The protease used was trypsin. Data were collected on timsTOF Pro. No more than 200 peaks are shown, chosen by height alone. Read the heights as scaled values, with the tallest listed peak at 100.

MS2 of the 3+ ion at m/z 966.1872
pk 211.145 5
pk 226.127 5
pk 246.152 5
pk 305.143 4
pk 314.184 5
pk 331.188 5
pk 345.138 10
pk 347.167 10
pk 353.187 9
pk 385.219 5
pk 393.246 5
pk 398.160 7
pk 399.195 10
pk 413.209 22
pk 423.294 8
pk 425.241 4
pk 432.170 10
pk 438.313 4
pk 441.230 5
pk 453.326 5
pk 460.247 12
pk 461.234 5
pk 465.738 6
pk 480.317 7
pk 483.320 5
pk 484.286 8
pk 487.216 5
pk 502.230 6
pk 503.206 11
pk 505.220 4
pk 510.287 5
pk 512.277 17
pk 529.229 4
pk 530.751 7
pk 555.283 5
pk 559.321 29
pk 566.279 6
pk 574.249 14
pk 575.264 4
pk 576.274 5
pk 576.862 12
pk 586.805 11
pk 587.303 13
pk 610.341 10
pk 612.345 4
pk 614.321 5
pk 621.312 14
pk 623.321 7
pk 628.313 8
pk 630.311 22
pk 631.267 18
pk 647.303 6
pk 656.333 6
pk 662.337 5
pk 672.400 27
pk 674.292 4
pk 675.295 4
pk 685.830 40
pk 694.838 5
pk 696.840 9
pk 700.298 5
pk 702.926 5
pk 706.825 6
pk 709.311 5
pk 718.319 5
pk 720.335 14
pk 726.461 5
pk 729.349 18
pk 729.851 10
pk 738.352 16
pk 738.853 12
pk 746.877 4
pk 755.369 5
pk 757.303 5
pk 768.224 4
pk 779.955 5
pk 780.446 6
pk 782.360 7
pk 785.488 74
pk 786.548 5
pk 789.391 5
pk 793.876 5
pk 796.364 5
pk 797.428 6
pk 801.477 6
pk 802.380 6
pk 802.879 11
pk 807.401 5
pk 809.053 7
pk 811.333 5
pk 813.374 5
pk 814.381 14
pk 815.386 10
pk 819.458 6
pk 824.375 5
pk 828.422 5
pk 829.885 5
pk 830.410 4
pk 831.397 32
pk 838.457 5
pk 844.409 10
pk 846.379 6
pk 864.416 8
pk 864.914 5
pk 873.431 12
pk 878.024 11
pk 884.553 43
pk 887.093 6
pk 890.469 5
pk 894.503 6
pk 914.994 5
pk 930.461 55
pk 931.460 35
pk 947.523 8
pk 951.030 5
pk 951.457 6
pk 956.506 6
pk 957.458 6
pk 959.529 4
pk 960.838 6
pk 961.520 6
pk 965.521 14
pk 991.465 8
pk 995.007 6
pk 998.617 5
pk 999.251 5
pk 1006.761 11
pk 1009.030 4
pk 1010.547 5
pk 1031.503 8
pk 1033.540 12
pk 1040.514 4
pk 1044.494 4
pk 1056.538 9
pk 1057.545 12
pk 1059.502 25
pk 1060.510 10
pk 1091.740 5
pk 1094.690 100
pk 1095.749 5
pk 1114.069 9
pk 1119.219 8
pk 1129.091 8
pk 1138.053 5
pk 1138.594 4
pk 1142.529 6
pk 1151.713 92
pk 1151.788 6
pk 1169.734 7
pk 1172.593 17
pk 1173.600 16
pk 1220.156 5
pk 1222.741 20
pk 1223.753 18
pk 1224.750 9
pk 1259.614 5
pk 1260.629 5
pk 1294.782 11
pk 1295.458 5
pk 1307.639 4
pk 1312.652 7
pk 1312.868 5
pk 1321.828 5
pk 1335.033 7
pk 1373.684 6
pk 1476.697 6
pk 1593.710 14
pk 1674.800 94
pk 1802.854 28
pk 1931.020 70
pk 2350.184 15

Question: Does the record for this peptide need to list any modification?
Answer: No.

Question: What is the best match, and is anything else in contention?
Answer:
  LGGGQVDGFVELSESQAAGPLVLLVLDGR (confidence 0.99)

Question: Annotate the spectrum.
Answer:
  211.15 int PL
  345.14 int ESQ
  347.17 y3
  385.22 a5
  393.25 y7^2+
  413.21 b5
  423.29 int PLVL
  432.17 int SESQ
  460.25 y4
  484.29 a6
  512.28 b6
  559.32 y5
  672.40 y6
  785.49 y7
  813.37 b9-H2O
  814.38 b9-NH3
  815.39 b9-NH3 M+1
  819.46 y16^2+
  831.40 b9
  884.55 y8
  890.47 y26^3+
  930.46 b10
  931.46 b10 M+1
  1059.50 b11
  1060.51 b11 M+1
  1094.69 y10
  1151.71 y11
  1172.59 b12
  1173.60 b12 M+1
  1222.74 y12
  1223.75 y12 M+1
  1224.75 y12 M+2
  1259.61 b13
  1674.80 b17
  1802.85 b19